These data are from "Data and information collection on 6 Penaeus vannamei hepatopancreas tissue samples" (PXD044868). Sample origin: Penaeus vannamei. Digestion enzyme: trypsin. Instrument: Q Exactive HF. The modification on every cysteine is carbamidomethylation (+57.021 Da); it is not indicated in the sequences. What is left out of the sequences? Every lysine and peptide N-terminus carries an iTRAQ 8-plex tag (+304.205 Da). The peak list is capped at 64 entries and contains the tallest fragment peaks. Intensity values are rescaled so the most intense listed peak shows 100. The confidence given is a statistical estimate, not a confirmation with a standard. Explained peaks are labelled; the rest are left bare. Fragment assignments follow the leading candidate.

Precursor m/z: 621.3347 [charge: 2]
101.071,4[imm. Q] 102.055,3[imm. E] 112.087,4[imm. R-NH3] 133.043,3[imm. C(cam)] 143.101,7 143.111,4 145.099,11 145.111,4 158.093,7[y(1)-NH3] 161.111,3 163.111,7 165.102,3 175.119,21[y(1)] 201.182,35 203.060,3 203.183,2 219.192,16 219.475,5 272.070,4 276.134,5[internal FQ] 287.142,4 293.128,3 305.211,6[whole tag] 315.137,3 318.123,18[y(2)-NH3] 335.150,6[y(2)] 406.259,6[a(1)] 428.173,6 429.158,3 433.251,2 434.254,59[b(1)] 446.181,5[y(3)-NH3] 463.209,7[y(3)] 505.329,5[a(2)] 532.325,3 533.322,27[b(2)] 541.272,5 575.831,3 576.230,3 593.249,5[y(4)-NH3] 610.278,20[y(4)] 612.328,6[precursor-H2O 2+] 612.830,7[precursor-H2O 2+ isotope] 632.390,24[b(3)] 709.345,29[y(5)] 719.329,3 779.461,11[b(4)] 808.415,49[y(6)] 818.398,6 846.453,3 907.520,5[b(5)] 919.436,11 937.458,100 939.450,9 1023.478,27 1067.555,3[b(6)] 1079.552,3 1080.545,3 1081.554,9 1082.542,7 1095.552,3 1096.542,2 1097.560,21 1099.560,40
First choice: EVVFQCR
Probability correct: 99%
PTMs: only the fixed ones
Calculated mass: 1240.6541 Da
Bond coverage: 6 of 6
Observed mass: 1240.655 Da
Order taken from the database: none